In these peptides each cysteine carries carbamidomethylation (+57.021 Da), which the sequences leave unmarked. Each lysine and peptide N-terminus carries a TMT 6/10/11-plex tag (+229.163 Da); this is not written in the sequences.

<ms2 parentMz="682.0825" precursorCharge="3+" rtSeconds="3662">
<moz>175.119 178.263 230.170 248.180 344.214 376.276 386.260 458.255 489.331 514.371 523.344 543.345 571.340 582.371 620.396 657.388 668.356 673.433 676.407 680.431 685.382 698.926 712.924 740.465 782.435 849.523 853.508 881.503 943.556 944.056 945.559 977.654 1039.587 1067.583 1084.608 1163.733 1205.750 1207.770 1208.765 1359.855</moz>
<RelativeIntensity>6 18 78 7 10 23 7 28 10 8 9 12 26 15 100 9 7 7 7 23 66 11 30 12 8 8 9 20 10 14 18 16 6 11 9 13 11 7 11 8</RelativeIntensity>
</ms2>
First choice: NNLNPVWKPFK
How sure: almost certain
Calculated mass: 2043.2238 Da
Mass error: +0.9 ppm
Intensity explained: 79%
Backbone bonds with an ion: 10 of 10
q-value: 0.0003
Organism: Cricetulus griseus
Precursor neutral mass: 2043.226 Da
Fragment matches: 230.170 cleaved tag, 344.214 b1, 376.276 y1, 458.255 b2, 489.331 y4^2+, 523.344 y2, 543.345 a3, 571.340 b3, 582.371 y5^2+, 620.396 y3, 657.388 a4, 668.356 b4-NH3, 676.407 parent-NH3^3+, 680.431 y7^2+, 685.382 b4, 712.924 b8^2+, 740.465 int. PVWK, 782.435 b5, 853.508 a6, 881.503 b6, 977.654 y4, 1039.587 a7, 1067.583 b7, 1163.733 y5, 1359.855 y7

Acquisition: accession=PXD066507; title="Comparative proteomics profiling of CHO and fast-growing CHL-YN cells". The sample was sourced from Cricetulus griseus. Experimental condition: tmt channels: CHO-K1-IgG cells, CHL-YN-IgG cells, lung tissue (triplicates); fraction: 23. Protease: trypsin. Run on Orbitrap Fusion Lumos, fragmented with HCD.